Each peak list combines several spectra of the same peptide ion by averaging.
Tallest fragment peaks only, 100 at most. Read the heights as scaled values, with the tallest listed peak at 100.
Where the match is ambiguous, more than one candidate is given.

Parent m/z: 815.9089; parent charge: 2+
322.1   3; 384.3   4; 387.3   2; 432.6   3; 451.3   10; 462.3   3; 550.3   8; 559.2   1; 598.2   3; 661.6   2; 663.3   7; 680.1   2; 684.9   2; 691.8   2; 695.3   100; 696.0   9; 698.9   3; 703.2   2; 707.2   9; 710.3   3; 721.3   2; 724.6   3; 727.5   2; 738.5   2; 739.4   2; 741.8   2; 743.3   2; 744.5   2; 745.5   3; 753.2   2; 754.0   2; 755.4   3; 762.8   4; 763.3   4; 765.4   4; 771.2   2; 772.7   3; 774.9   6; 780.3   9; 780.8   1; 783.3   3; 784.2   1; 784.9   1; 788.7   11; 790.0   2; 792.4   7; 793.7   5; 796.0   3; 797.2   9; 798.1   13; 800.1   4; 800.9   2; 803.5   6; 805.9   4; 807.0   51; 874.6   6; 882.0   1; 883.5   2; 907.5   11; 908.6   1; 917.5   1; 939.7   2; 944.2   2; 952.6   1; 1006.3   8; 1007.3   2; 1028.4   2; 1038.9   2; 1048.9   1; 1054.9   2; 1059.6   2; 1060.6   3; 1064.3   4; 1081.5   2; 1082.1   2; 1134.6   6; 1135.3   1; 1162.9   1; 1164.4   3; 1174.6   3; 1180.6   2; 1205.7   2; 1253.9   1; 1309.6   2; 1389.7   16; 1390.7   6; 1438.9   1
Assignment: QIPSAQVDELVEM(+15.99)R
Est. probability: 0.99
Close rivals: none
Modified residues: oxidation on M13; Calculated mass: 1629.8032 Da; Intensity explained: 49%; Source protein: FACT complex subunit pob3 (pob3, O94529); Protein positions: 157-170; Organism: Schizosaccharomyces pombe
Peak labels: 451.3: y3 | 550.3: y4 | 663.3: y5 | 792.4: y6 | 907.5: y7 | 1134.6: y9 | 1389.7: y12 | 695.3: y12++ | 1081.5: b10 | 1309.6: b12 | 807.0: p-H2O++ | 908.6: y7 13C | 1390.7: y12 13C

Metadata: Biological source: Schizosaccharomyces pombe. The technique used to fragment the peptides was CID. The fragment scans are low resolution (about ±0.5 m/z).